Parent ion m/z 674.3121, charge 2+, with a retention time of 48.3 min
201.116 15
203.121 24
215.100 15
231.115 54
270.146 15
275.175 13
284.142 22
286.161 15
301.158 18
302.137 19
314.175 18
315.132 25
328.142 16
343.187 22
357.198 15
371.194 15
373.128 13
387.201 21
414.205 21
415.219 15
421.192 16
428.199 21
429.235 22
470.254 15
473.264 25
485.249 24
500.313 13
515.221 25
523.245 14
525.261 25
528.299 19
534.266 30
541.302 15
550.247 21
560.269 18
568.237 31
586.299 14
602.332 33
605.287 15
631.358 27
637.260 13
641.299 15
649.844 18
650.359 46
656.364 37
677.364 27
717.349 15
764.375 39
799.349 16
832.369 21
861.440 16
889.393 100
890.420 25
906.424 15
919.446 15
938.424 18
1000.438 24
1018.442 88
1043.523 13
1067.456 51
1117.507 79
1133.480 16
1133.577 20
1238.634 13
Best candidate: VMVEGDDEAQVR [99%]
Modified residues: none | Formula: C54H90N16O22S | Theoretical neutral mass: 1346.6136 Da | Precursor mass error: -3.0 ppm | Cleavages seen: 6 of 11 | Observed mass: 1346.610 Da | Residues whose order the peaks leave open: V1-M2, E8-R12
Peaks accounted for: 602.332 (y5) | 717.349 (y6) | 832.369 (y7) | 889.393 (y8) | 1018.442 (y9) | 1117.507 (y10) | 231.115 (b2) | 1000.438 (y9-H2O) | 550.247 (y10-H2O++) | 203.121 (a2)

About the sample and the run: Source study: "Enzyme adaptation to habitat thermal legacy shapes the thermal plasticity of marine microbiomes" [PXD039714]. Conditions of this sample: organism: marine sediment microbial community; material: marine sediment proteome. Cleavage enzyme: trypsin. Mass spectrometer: TripleTOF 5600.